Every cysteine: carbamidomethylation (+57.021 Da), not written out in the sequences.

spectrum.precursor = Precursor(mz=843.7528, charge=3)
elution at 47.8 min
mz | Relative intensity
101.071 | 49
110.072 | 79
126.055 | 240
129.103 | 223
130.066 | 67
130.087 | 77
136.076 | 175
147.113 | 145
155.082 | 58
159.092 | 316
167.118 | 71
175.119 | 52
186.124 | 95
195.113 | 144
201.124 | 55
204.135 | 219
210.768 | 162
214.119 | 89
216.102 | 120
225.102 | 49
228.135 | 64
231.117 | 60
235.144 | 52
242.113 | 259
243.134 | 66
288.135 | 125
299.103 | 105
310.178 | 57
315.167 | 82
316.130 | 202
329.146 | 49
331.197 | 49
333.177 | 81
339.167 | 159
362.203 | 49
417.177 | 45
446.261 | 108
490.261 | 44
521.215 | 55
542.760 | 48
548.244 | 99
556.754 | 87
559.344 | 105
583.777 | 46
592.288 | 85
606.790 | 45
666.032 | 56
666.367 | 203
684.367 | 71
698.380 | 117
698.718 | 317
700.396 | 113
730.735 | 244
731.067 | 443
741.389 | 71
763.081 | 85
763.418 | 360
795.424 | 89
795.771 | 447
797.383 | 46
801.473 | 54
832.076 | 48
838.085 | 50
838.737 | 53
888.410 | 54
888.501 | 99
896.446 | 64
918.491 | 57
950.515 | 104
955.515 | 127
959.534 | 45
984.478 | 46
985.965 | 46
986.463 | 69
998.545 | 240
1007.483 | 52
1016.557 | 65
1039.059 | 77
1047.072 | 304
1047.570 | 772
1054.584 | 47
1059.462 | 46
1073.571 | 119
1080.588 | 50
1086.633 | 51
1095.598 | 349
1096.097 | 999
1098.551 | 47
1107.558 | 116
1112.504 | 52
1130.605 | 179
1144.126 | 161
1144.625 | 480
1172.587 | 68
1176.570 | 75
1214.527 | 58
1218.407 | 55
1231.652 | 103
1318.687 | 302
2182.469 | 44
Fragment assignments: 147.11 y1, 204.14 y2, 333.18 y3, 446.26 y4, 559.34 y5, 801.47 y7, 888.50 y8, 959.53 y9, 1016.56 y10, 1130.61 y12, 1231.65 y13, 1318.69 y14, 1107.56 y22²⁺, 316.13 b2, 417.18 b3, 888.41 b7, 1112.50 b9, 556.75 b9²⁺, 985.97 b19²⁺, 129.10 y1-H2O, 130.09 y1-NH3, 186.12 y2-H2O, 315.17 y3-H2O, 998.55 y10-H2O, 1098.55 y22-H2O²⁺, 548.24 b9-NH3²⁺, 288.14 a2, 838.09 precursor-NH3³⁺, 110.07 immonium H, 159.09 immonium W, 986.46 b19²⁺+i
First choice: WETEDKVSHVSTGGGASLELLEGK, 99%
Modified residues: none
Molecular formula: C109H173N29O40
Theoretical neutral mass: 2528.2395 Da
Explained intensity: 27%
Backbone bonds with an ion: 16 of 23
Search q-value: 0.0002
Precursor neutral mass: 2528.237 Da

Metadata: In terms of species, the sample is from Actinia fragacea. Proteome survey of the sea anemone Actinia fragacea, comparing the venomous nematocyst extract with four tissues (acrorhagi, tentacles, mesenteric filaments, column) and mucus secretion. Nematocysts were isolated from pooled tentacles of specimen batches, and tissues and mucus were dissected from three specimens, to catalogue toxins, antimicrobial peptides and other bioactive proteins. Sample conditions: extract: SDT buffer protein extract, trypsin digest. enzyme=trypsin. The measurements used Q Exactive HF as the mass spectrometer and HCD for fragmentation.